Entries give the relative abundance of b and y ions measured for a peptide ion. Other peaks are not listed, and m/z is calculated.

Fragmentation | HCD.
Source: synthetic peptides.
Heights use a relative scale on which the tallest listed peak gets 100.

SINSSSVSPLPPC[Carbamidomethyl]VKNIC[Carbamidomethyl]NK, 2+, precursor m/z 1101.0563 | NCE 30
315.166 <7> (b3)
421.186 <9> (y3)
762.363 <9> (b8)
763.895 <9> (y13++)
776.408 <8> (y6)
972.500 <14> (b10)
1000.998 <8> (y18++)
1132.560 <8> (y9)
1229.613 <100> (y10)
1439.750 <44> (y12)
1526.782 <29> (y13)

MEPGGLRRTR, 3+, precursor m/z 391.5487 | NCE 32
175.119 <10> (y1)
261.090 <12> (b2)
276.167 <3> (y2)
379.741 <4> (y6++)
408.252 <15> (y7++)
432.268 <1> (y3)
456.778 <100> (y8++)
521.299 <12> (y9++)
758.474 <1> (y6)

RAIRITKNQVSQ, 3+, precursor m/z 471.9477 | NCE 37
147.076 <58> (y1)
228.146 <1> (b2)
234.108 <49> (y2)
249.169 <8> (b4++)
305.711 <2> (b5++)
333.177 <1> (y3)
341.230 <3> (b3)
356.235 <18> (b6++)
420.282 <16> (b7++)
477.304 <44> (b8++)
497.331 <2> (b4)
541.333 <100> (b9++)
590.867 <27> (b10++)
634.383 <16> (b11++)
711.462 <3> (b6)
953.600 <2> (b8)
1081.659 <1> (b9)

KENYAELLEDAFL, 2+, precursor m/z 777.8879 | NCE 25
132.102 <7> (y1)
258.145 <1> (b2)
279.170 <100> (y2)
350.207 <5> (y3)
372.188 <3> (b3)
424.711 <5> (b7++)
465.234 <6> (y4)
481.253 <18> (b8++)
535.251 <9> (b4)
545.774 <19> (b9++)
594.277 <17> (y5)
603.288 <92> (b10++)
606.288 <16> (b5)
638.806 <82> (b11++)
707.361 <14> (y6)
712.341 <23> (b12++)
735.331 <27> (b6)
820.445 <8> (y7)
848.415 <44> (b7)
949.488 <2> (y8)
961.499 <44> (b8)
1020.525 <1> (y9)
1090.542 <16> (b9)
1205.568 <18> (b10)
1276.606 <81> (b11)
1423.674 <5> (b12)

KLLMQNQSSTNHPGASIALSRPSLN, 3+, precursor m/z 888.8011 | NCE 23
133.061 <13> (y1)
242.186 <9> (b2)
355.270 <14> (b3)
430.230 <16> (y4)
486.311 <13> (b4)
614.369 <6> (b5)
641.859 <100> (y13++)
673.363 <18> (y6)
691.846 <94> (b12++)
710.389 <16> (y14++)
740.372 <12> (b13++)
768.883 <8> (b14++)
786.447 <16> (y7)
804.402 <25> (b15++)
817.934 <6> (y16++)
847.918 <22> (b16++)
857.484 <38> (y8)
861.450 <17> (y17++)
904.460 <17> (b17++)
904.966 <47> (y18++)
939.978 <15> (b18++)
968.995 <12> (y19++)
970.568 <13> (y9)
996.520 <12> (b19++)
1026.017 <25> (y20++)
1057.600 <16> (y10)
1090.046 <25> (y21++)
1118.087 <12> (b21++)
1155.566 <32> (y22++)
1212.108 <31> (y23++)
1245.626 <15> (b11)
1282.711 <43> (y13)
1382.685 <16> (b12)

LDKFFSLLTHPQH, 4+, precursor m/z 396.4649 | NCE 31
156.077 <82> (y1)
191.098 <5> (y3++)
229.118 <5> (b2)
259.627 <17> (y4++)
284.135 <8> (y2)
310.151 <12> (y5++)
357.213 <3> (b3)
366.693 <19> (y6++)
381.188 <100> (y3)
423.235 <14> (y7++)
426.237 <1> (b7++)
452.247 <7> (y11+++)
466.751 <15> (y8++)
490.589 <8> (y12+++)
504.282 <9> (b4)
518.247 <13> (y4)
540.285 <13> (y9++)
613.819 <8> (y10++)
619.295 <30> (y5)
651.350 <2> (b5)
732.379 <22> (y6)
738.382 <7> (b6)
845.463 <8> (y7)
851.466 <2> (b7)
932.495 <17> (y8)
1079.563 <2> (y9)

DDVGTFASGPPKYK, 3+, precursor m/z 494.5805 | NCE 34
147.113 <100> (y1)
231.061 <40> (b2)
268.166 <2> (y4++)
310.176 <15> (y2)
316.692 <4> (y5++)
345.203 <3> (y6++)
388.719 <9> (y7++)
424.237 <8> (y8++)
497.771 <13> (y9++)
535.324 <14> (y4)
548.295 <7> (y10++)
576.806 <18> (y11++)
626.340 <7> (y12++)
632.377 <23> (y5)
689.398 <19> (y6)
776.430 <33> (y7)
847.467 <22> (y8)
994.536 <5> (y9)

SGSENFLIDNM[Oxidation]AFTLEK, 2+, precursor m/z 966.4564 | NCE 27
145.061 <3> (b2)
147.113 <13> (y1)
232.093 <8> (b3)
276.155 <22> (y2)
361.135 <10> (b4)
389.239 <23> (y3)
475.178 <16> (b5)
490.287 <44> (y4)
599.295 <1> (y10++)
622.247 <41> (b6)
637.356 <22> (y5)
655.837 <1> (y11++)
708.393 <16> (y6)
729.371 <1> (y12++)
735.331 <28> (b7)
786.392 <2> (y13++)
848.415 <14> (b8)
855.428 <8> (y7)
894.430 <1> (y15++)
963.442 <4> (b9)
969.471 <24> (y8)
1077.485 <1> (b10)
1084.498 <100> (y9)
1197.582 <87> (y10)
1224.520 <2> (b11)
1295.557 <2> (b12)
1310.666 <58> (y11)
1442.626 <2> (b13)
1457.734 <17> (y12)
1543.673 <1> (b14)
1571.777 <8> (y13)

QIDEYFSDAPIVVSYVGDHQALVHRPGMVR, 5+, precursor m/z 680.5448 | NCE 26
175.119 <5> (y1)
242.150 <8> (b2)
467.595 <4> (y12+++)
486.219 <8> (b4)
524.944 <7> (y14+++)
532.811 <2> (y9++)
557.967 <8> (y15+++)
559.302 <3> (y5)
568.329 <3> (y10++)
612.321 <16> (y16+++)
632.359 <5> (y11++)
641.332 <64> (y17+++)
649.283 <33> (b5)
674.355 <82> (y18+++)
700.888 <13> (y12++)
707.378 <76> (y19+++)
745.072 <23> (y20+++)
758.402 <5> (y13++)
777.423 <100> (y21+++)
786.912 <26> (y14++)
796.351 <10> (b6)
801.102 <7> (y22+++)
836.447 <19> (y15++)
839.445 <6> (y23+++)
868.455 <6> (y24+++)
917.478 <5> (y25+++)
917.978 <9> (y16++)
961.494 <26> (y17++)
998.410 <16> (b8)
1011.029 <15> (y18++)
1060.563 <7> (y19++)
1069.447 <19> (b9)

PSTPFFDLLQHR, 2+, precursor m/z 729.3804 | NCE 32
175.119 <12> (y1)
185.092 <12> (b2)
286.140 <11> (b3)
312.178 <10> (y2)
440.236 <12> (y3)
464.754 <4> (y7++)
538.288 <9> (y8++)
553.320 <12> (y4)
586.814 <55> (y9++)
637.338 <19> (y10++)
666.405 <25> (y5)
680.854 <1> (y11++)
781.432 <24> (y6)
792.356 <1> (b7)
928.500 <45> (y7)
1075.568 <24> (y8)
1172.621 <100> (y9)
1273.669 <7> (y10)
1360.701 <12> (y11)

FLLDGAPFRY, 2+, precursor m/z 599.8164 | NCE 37
182.081 <1> (y1)
261.160 <46> (b2)
327.174 <1> (y5++)
338.182 <2> (y2)
374.244 <1> (b3)
469.740 <1> (y8++)
485.251 <2> (y3)
582.303 <34> (y4)
653.341 <9> (y5)
710.362 <87> (y6)
825.389 <100> (y7)
938.473 <70> (y8)
1051.557 <4> (y9)

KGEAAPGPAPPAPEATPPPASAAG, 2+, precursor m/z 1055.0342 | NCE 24
386.203 <2> (b4)
457.241 <19> (b5)
473.235 <2> (y6)
570.288 <10> (y7)
571.304 <1> (b13++)
611.315 <2> (b7)
667.341 <100> (y8)
721.867 <2> (b16++)
768.389 <5> (y9)
770.394 <2> (b17++)
779.405 <32> (b9)
818.920 <3> (b18++)
867.446 <1> (b19++)
876.457 <2> (b10)
902.965 <5> (b20++)
946.481 <9> (b21++)
973.510 <3> (b11)
982.000 <10> (b22++)
1017.518 <15> (b23++)
1044.547 <13> (b12)
1065.521 <9> (y12)
1136.558 <1> (y13)
1270.643 <1> (b14)
1330.664 <14> (y15)
1341.680 <3> (b15)
1442.727 <39> (b16)
1652.828 <1> (y19)